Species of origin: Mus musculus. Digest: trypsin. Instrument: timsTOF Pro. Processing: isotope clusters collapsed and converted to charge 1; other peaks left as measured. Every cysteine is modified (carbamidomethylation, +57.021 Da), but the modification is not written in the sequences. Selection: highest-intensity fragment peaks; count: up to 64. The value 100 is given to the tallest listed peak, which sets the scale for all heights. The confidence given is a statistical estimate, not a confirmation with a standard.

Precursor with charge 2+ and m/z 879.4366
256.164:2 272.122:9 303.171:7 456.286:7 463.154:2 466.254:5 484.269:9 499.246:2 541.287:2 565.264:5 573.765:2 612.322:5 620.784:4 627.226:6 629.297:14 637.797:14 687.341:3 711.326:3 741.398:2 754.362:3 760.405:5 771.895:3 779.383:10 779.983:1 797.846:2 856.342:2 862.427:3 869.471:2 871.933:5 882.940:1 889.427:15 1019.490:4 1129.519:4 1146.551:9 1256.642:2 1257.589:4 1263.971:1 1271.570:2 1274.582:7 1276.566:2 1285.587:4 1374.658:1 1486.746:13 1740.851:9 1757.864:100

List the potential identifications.
EAALVQQEEEKAEQR [99%]

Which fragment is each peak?
internal AAL (256.164); b3 (272.122); y2 (303.171); b5-H2O (466.254); b5 (484.269); y9-NH3^2 (565.264); y9^2 (573.765); b6 (612.322); y10-NH3^2 (629.297); y10^2 (637.797); y11^2 (687.341); y6 (760.405); y13^2 (779.383); y7 (889.427); y9-NH3 (1129.519); y9 (1146.551); y10-NH3 (1257.589); y10 (1274.582); y12 (1486.746)

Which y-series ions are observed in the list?
y2, y6, y7, y9, y10, y11, y12 and y13.

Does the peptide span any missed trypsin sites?
1: after K11.